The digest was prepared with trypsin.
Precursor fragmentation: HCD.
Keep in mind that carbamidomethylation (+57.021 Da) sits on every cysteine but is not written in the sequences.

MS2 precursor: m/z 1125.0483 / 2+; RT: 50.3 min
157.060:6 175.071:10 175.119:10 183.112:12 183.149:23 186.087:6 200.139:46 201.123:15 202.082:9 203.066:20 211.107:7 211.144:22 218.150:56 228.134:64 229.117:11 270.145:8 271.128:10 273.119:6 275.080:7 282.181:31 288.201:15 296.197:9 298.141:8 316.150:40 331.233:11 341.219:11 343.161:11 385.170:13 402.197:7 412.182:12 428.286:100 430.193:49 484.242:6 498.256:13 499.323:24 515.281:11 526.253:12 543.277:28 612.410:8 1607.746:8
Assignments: 218.150 -> y2; 331.233 -> y3; 428.286 -> y4; 499.323 -> y5; 612.410 -> y6; 1607.746 -> y15; 203.066 -> b2; 316.150 -> b3; 430.193 -> b4; 543.277 -> b5; 200.139 -> y2-H2O; 201.123 -> y2-NH3; 298.141 -> b3-H2O; 412.182 -> b4-H2O; 526.253 -> b5-NH3; 175.071 -> a2; 402.197 -> a4; 515.281 -> a5; 183.149 -> internal-PL-CO; 186.087 -> internal-NA; 202.082 -> internal-SN; 211.144 -> internal-PL; 228.134 -> internal-LN; 229.117 -> internal-DL; 273.119 -> internal-SNA; 275.080 -> internal-NC; 282.181 -> internal-LAP; 341.219 -> internal-LNI; 343.161 -> internal-DLN
Top hit: SDLNIVSNASCTTNCLAPLAK
Match probability: 99%
Mods: only the fixed ones | Molecular formula: C92H157N27O34S2 | Bonds covered: 10 of 20 | Residues whose order the peaks leave open: S1-D2, S7-C15, A20-K21